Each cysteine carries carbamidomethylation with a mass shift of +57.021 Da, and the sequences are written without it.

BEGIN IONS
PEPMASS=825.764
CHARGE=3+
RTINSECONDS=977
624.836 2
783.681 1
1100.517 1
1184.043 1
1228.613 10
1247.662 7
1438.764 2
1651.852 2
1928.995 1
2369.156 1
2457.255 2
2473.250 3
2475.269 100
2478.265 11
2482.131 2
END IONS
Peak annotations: y12 at 1247.66; y18 at 1929.00; b10 at 1100.52; b11 +K at 1228.61; b13 +PI at 1438.76; parent at 2475.27
Candidates:
  TSETKHDTSLKPISVSYNPATAK, 60%
Precursor neutral mass: 2474.270 Da

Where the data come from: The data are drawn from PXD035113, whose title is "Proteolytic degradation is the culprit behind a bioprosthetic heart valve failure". The sample was prepared from Homo sapiens. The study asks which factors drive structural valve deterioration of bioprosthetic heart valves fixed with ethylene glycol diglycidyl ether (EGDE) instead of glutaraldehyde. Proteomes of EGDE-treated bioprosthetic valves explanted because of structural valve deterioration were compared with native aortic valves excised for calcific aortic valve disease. The proteins had been digested by trypsin. Run on maXis.